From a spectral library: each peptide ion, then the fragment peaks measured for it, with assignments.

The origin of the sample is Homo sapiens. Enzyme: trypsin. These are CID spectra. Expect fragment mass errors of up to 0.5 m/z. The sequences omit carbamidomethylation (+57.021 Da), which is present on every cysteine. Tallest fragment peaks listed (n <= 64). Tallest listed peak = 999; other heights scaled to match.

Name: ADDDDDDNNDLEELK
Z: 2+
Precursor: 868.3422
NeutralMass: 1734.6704
371.15   226
389.22   482 (y3)
417.13   202 (b4)
500.25   195
518.30   797 (y4)
532.15   313 (b5)
629.29   225 (b6-H2O)
631.38   781 (y5)
632.42   170 (y5 isotope)
647.31   252 (b6)
648.32   152
663.49   152
718.09   151 (y12^2+)
729.61   168
744.45   320
746.41   551 (y6)
747.55   154 (y6 isotope)
754.17   460
762.31   512 (b7)
763.36   185 (b7 isotope)
766.52   271 (y13-H2O^2+)
775.33   303 (y13^2+)
806.66   198
824.32   150
833.78   185
835.83   539
837.10   183
841.32   435
842.24   536
843.19   177
850.23   677
850.99   999
859.01   167
860.53   408 (y7)
973.37   261 (b9-NH3)
974.47   945 (y8)
975.57   328 (y8 isotope)
1070.28   160
1087.20   159
1088.38   349
1089.62   980 (y9)
1090.64   441 (y9 isotope)
1105.34   426 (b10)
1186.72   149
1201.51   198 (b11-NH3)
1204.67   996 (y10)
1205.62   329 (y10 isotope)
1218.50   331 (b11)
1219.48   162 (b11 isotope)
1256.69   281
1257.75   154
1313.46   147
1319.75   425 (y11)
1320.77   239 (y11 isotope)
1330.52   244 (b12-NH3)
1347.56   387 (b12)
1348.59   157 (b12 isotope)
1434.72   347 (y12)
1435.75   145 (y12 isotope)
1445.86   192
1476.52   272 (b13)
1572.60   268 (b14-NH3)
1589.82   294 (b14)
1590.72   160 (b14 isotope)
Chance of being right: 99%